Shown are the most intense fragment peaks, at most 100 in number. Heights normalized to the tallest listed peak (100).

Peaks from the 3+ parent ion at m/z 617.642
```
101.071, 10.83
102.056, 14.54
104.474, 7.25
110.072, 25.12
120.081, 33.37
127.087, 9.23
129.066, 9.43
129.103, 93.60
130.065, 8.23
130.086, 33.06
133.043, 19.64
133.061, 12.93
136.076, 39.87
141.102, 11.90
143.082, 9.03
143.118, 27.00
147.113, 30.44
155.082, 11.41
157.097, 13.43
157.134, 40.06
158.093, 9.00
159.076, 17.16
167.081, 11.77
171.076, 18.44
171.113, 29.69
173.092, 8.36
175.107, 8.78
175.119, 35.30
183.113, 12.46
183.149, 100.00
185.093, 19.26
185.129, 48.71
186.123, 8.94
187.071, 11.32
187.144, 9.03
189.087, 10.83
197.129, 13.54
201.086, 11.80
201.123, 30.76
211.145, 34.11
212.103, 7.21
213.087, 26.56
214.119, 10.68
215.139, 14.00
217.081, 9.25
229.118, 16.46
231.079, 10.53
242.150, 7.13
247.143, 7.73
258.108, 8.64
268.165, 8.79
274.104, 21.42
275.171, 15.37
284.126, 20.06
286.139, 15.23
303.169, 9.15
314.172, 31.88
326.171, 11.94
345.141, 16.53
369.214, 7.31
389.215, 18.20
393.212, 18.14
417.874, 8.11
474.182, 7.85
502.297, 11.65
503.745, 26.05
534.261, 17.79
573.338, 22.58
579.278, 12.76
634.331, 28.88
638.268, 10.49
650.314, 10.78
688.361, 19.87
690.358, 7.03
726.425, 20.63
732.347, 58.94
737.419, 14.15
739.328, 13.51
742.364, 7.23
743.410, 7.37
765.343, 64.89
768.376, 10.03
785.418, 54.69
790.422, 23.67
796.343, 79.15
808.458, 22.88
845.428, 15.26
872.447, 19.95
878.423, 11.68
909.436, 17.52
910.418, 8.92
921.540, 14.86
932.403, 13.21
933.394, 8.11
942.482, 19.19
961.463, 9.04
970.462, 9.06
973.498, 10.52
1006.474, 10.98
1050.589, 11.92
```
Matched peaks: [(102.06, "immonium E"), (129.10, "y1-18"), (130.09, "y1-17"), (136.08, "immonium Y"), (147.11, "y1"), (201.12, "y2-17"), (258.11, "internal AAD"), (275.17, "y3"), (284.13, "internal PDA"), (286.14, "internal TSP"), (389.22, "y4"), (393.21, "y8^2"), (502.30, "y5"), (573.34, "y6"), (579.28, "b5"), (650.31, "b6"), (688.36, "y7"), (765.34, "b7"), (785.42, "y8"), (872.45, "y9"), (878.42, "b8"), (961.46, "b9-18"), (973.50, "y10")]
Sequence: KYSEAADITSPDALNGAK (99%)
Formula: C79H127N21O30 | Matched intensity: 30% | Bonds covered: 12 of 17 | Source protein: Exported protein (BB0519, A0A0H3LIK4) | Species: Bordetella bronchiseptica | Measured neutral mass: 1849.904 Da | Stretches of unproven order: K1-A5, G16-A17
Looks chimeric with: LAEIAGEYLKK (2+), giving b2 185.13, b3 314.17, y6 737.42, y7 808.46, y8 921.54, y9 1050.59

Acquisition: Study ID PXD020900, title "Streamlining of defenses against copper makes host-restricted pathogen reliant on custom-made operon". Sampled organism(s): Bordetella bronchiseptica. The sample: material: cells; medium: Stainer-Scholte medium. Digestion was done with trypsin. Measurements were performed with Q Exactive as the instrument.